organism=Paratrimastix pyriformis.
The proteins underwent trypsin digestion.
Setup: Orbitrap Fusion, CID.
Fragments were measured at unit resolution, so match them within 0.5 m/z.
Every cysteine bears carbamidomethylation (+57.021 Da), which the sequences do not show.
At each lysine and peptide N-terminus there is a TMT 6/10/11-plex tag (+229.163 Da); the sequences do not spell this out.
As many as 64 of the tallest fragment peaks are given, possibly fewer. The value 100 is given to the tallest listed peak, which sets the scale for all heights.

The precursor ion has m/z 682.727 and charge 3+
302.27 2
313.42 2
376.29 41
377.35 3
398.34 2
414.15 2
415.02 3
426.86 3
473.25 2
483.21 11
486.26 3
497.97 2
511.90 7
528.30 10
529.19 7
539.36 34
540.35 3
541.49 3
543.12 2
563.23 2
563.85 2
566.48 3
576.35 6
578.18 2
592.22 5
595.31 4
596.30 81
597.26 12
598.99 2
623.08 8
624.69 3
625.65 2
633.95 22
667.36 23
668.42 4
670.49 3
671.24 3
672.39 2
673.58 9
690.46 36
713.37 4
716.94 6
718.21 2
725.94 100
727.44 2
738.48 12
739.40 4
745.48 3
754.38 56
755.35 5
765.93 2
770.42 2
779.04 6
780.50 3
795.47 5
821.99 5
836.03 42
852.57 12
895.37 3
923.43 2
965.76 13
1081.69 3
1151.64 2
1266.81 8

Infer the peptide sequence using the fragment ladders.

Precursor (3+) at m/z 682.727: neutral mass 2045.159 Da.

y fragments, read from the C-terminus, starting with one water and one proton (19.018):
y1 376.29: +357.27 = K(+229.16)
y2 539.36: +163.07 = Y
y3 596.30: +56.94 = G
y4 667.36: +71.06 = A
y5 780.50: +113.14 = L/I
y6 895.37: +114.87 = D
y(n) 1081.69: +186.32 = a gap, perhaps W, or A + D, or E + G, or S + V
Remainder from the last y ion to MH+: 964.48 = a gap of unknown composition

Take a proton (1.007) as the start and read the b series from the N-terminus:
b2 414.15: +413.14 = a gap, perhaps A + L/I, or P + S, after taking off the terminal +229.16
b3 528.30: +114.15 = N
b5 738.48: +210.18 = a gap, perhaps L/I + P
b6 795.47: +56.99 = G
b7 852.57: +57.10 = G
b8 965.76: +113.19 = L/I
b(n) 1151.64: +185.88 = a gap, perhaps W, or A + D, or E + G, or S + V
b(n) 1266.81: +115.17 = D

So far the sequence reads [413.14 Da]N[210.18 Da]GGL[185.88 Da]DLAGYK, with masses in place of the unread parts. Mass does not tell L from I, so L stands for either.

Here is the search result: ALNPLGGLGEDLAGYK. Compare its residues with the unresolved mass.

413.14: [TMT6plex]-AL, 413.284 by calculation
210.18: PL, 210.137 by calculation
185.88: GE, 186.064 by calculation
The whole peptide comes to 2045.156 Da, against 2045.159 measured.

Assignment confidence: almost certain, 99%
Peaks accounted for: 376.29 [y1]; 377.35 [y1 M+1]; 414.15 [b2]; 483.21 [b8++]; 511.90 [b9++]; 528.30 [b3]; 539.36 [y2]; 540.35 [y2 M+1]; 576.35 [b10++]; 596.30 [y3]; 597.26 [y3 M+1]; 633.95 [b11++]; 667.36 [y4]; 668.42 [y4 M+1]; 690.46 [b12++]; 716.94 [b13-H2O++]; 725.94 [b13++]; 738.48 [b5]; 739.40 [b5 M+1]; 745.48 [b14-H2O++]; 754.38 [b14++]; 780.50 [y5]; 795.47 [b6]; 836.03 [b15++]; 852.57 [b7]; 895.37 [y6]; 965.76 [b8]; 1081.69 [y8]; 1151.64 [b10]; 1266.81 [b11]